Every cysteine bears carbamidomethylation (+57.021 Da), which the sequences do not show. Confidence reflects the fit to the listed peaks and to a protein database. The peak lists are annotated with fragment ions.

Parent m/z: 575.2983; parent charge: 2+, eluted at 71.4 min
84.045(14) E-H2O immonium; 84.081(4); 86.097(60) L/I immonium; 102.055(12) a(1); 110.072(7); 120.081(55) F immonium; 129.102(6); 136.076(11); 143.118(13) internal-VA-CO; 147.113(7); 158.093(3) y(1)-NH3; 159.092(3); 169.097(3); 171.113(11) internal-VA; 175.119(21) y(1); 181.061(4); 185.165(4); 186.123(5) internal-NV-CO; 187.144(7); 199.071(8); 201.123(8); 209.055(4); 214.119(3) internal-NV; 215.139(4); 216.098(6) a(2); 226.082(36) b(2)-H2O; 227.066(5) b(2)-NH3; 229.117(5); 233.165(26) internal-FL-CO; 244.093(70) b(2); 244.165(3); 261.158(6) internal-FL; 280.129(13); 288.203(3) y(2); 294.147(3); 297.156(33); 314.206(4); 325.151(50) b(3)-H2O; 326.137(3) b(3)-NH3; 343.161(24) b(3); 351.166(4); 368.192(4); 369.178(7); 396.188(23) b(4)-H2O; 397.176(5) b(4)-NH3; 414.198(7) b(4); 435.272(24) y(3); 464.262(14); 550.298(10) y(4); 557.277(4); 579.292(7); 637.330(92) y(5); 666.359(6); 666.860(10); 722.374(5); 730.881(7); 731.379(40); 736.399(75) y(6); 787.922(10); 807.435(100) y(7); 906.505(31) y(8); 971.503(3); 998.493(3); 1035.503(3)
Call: ENVAVSDFLR 99%
Theoretical neutral mass: 1148.5826 Da; Mass error: -0.5 ppm; Intensity explained: 75%; Protein match: histidine kinase (F7D13_07275, A0ABX6EKB4); Observed mass: 1148.582 Da; Residues the ladder does not order: E1-N2

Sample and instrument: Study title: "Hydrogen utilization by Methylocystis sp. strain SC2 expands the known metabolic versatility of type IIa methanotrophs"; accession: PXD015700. The biological source of the sample is Methylocystis hydrogenophila. Sample details: strain: SC2; material: cells. The protease used was trypsin. Spectra were acquired on Q Exactive.